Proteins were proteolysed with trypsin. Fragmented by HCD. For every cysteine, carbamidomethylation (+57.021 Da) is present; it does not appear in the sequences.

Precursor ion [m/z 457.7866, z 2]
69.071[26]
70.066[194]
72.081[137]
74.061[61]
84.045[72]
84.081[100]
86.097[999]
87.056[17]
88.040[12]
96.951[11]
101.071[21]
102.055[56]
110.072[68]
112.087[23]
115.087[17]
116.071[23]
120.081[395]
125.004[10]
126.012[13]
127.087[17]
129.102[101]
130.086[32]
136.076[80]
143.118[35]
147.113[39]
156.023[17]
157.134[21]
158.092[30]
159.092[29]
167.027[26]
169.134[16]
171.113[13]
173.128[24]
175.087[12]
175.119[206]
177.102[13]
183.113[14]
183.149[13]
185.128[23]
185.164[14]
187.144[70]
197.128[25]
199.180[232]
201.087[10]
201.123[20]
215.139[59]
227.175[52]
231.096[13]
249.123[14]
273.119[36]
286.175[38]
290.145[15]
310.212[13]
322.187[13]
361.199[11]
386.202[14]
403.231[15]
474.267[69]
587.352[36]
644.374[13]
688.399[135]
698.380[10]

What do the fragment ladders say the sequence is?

In neutral form, the 2+ precursor at m/z 457.7866 has a mass of 913.559 Da.

y ladder (C-terminus first), start = water + proton (19.018):
y1 175.119: +156.101 = R
y2 290.145: +115.026 = D
y3 403.231: +113.086 = L/I
y4 474.267: +71.036 = A
y5 587.352: +113.085 = L/I
y6 688.399: +101.047 = T
Interval from the last y ion to the full peptide (MH+): 226.17 = perhaps L/I + L/I

Result: [gap 226.17]TLALDR, incomplete where a mass is shown. Any L could be I.

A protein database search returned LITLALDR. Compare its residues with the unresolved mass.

LI accounts for the 226.17 gap (calc. 226.168).
Total: 913.560 Da calculated, 913.559 Da from the precursor.

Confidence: 0.99
Fragment ions:
mz,ion
86.097,L/I immonium
199.180,a2
175.119,y1
688.399,y6
187.144,int. IT-CO
474.267,y4
74.061,T immonium
215.139,int. IT
227.175,b2
286.175,int. TLA
273.119,y2-NH3
587.352,y5
158.092,y1-NH3
197.128,int. IT-H2O
112.087,R-NH3 immonium
185.128,int. LA
157.134,int. LA-CO
290.145,y2
403.231,y3
386.202,y3-NH3
310.212,b3-H2O
88.040,D immonium